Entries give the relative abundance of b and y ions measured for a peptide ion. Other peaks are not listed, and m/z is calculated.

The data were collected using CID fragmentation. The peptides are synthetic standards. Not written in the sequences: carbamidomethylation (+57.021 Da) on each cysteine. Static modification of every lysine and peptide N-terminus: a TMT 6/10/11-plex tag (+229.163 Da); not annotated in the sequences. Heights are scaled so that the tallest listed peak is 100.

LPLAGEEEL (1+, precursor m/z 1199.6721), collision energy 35
343.2543/6 (b1+)
440.3070/4 (b2+)
553.3911/18 (b3+)
576.2512/1 (y5+)
624.4282/25 (b4+)
647.2883/5 (y6+)
681.4497/10 (b5+)
760.3723/1 (y7+)
810.4922/38 (b6+)
857.4251/100 (y8+)
939.5349/43 (b7+)
1068.5775/73 (b8+)

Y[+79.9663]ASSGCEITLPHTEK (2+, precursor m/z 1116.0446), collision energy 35
376.2757/6 (y1+)
473.1999/3 (b1+)
505.3183/4 (y2+)
544.2370/2 (b2+)
606.3660/9 (y3+)
743.4249/6 (y4+)
757.3978/1 (y11++)
775.3225/1 (b5+)
840.4777/100 (y5+)
844.4297/1 (y13++)
928.4104/3 (b14++)
935.3531/5 (b6+)
953.5618/13 (y6+)
1054.6094/18 (y7+)
1064.3958/12 (b7+)
1167.6935/7 (y8+)
1177.4799/17 (b8+)
1278.5275/3 (b9+)
1296.7361/3 (y9+)
1391.6116/11 (b10+)
1456.7667/1 (y10+)
1513.7882/4 (y11+)
1600.8202/2 (y12+)
1625.7233/2 (b12+)
1687.8523/2 (y13+)
1758.8894/2 (y14+)
1855.8135/3 (b14+)

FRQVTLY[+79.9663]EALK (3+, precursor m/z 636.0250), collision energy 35
188.6415/1 (y1++)
267.1735/4 (b2++)
331.2028/8 (b3++)
345.2234/2 (y4++)
376.2757/32 (y1+)
377.2386/7 (b1+)
380.7370/15 (b4++)
431.2608/16 (b5++)
487.8029/10 (b6++)
489.3598/23 (y2+)
523.2803/6 (y6++)
533.3397/3 (b2+)
560.3969/16 (y3+)
573.8041/6 (y7++)
609.3177/100 (b7++)
661.3983/3 (b3+)
673.8390/20 (b8++)
687.3676/2 (y9++)
689.4395/9 (y4+)
709.3575/17 (b9++)
760.4667/2 (b4+)
765.4182/2 (y10++)
765.8996/11 (b10++)
932.4692/10 (y5+)
974.5984/3 (b6+)
1045.5532/8 (y6+)
1146.6010/10 (y7+)

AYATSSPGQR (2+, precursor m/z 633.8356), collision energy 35
272.6455/1 (y5++)
301.2073/42 (b1+)
303.1775/2 (y2+)
360.1990/2 (y3+)
457.2518/38 (y4+)
464.2707/51 (b2+)
535.3077/53 (b3+)
544.2838/13 (y5+)
636.3555/10 (b4+)
723.3875/38 (b5+)
732.3635/47 (y7+)
803.4006/60 (y8+)
810.4195/100 (b6+)
964.4937/16 (b8+)
966.4639/98 (y9+)
1092.5522/28 (b9+)

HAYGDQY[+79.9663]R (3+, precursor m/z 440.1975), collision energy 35
175.1190/12 (y1+)
184.1182/3 (b1++)
219.6367/4 (b2++)
273.6072/3 (y3++)
301.1684/17 (b3++)
329.6791/14 (b4++)
331.1207/4 (y4++)
359.6314/100 (y5++)
367.2291/40 (b1+)
387.1926/42 (b5++)
418.1486/54 (y2+)
451.2219/4 (b6++)
476.6817/13 (y7++)
546.2072/19 (y3+)
572.7368/11 (b7++)
601.3296/8 (b3+)
658.3510/4 (b4+)
661.2341/16 (y4+)
718.2556/48 (y5+)
773.3780/4 (b5+)
881.3189/5 (y6+)

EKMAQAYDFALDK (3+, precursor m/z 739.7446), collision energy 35
358.7390/2 (b2++)
359.2128/3 (b1+)
376.2757/40 (y1+)
424.2592/5 (b3++)
459.7778/8 (b4++)
491.3027/28 (y2+)
523.8071/33 (b5++)
550.7949/1 (y7++)
559.3256/30 (b6++)
604.3867/38 (y3+)
640.8573/27 (b7++)
650.3428/2 (y9++)
675.4238/29 (y4+)
698.3708/100 (b8++)
716.4707/2 (b2+)
771.9050/50 (b9++)
807.4235/78 (b10++)
822.4922/35 (y5+)
847.5112/1 (b3+)
863.9656/30 (b11++)
918.5483/3 (b4+)
921.4791/53 (b12++)
930.0105/7 (y12++)
937.5192/19 (y6+)
1046.6069/2 (b5+)
1100.5825/11 (y7+)
1117.6440/3 (b6+)
1171.6196/5 (y8+)
1280.7073/2 (b7+)
1395.7343/2 (b8+)

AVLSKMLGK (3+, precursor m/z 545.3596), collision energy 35
188.6415/5 (y1++)
273.6943/11 (y3++)
301.2073/32 (b1+)
376.2757/23 (y1+)
400.2757/35 (b2+)
433.2972/54 (y2+)
479.3285/100 (b5++)
513.3598/27 (b3+)
517.8434/35 (y5++)
561.3595/53 (y6++)
600.3918/11 (b4+)
601.3907/71 (b7++)
617.9015/58 (y7++)
629.9015/19 (b8++)
667.4357/99 (y8++)
677.4218/31 (y4+)
957.6497/1 (b5+)
1034.6797/1 (y5+)
1088.6902/1 (b6+)
1121.7117/4 (y6+)
1201.7743/1 (b7+)

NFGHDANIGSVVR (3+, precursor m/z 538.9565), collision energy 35
175.1190/2 (y1+)
230.6475/1 (y4++)
274.1874/1 (y2+)
343.1846/19 (b4++)
344.2131/3 (b1+)
373.2558/2 (y3+)
400.6981/80 (b5++)
436.2166/51 (b6++)
460.2878/6 (y4+)
491.2816/3 (b2+)
493.2381/100 (b7++)
517.3093/61 (y5+)
534.2833/4 (y10++)
548.3030/15 (b3+)
549.7802/20 (b8++)
578.2908/7 (b9++)
621.8069/1 (b10++)
630.3933/18 (y6+)
671.3411/2 (b11++)
685.3619/6 (b4+)
720.8753/2 (b12++)
744.4363/25 (y7+)
800.3889/2 (b5+)
815.4734/15 (y8+)
871.4260/1 (b6+)
930.5003/12 (y9+)

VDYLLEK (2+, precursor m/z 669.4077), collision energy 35
329.2386/18 (b1+)
376.2757/38 (y1+)
444.2656/100 (b2+)
505.3183/29 (y2+)
607.3289/26 (b3+)
618.4024/35 (y3+)
720.4130/30 (b4+)
731.4865/26 (y4+)
833.4970/23 (b5+)
894.5498/83 (y5+)
962.5396/27 (b6+)
1009.5767/36 (y6+)

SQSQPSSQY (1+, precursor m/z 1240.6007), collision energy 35
445.2608/15 (b2+)
532.2928/17 (b3+)
581.2566/10 (y5+)
660.3514/100 (b4+)
709.3151/1 (y6+)
757.4042/3 (b5+)
844.4362/13 (b6+)
931.4683/15 (b7+)
1059.5269/23 (b8+)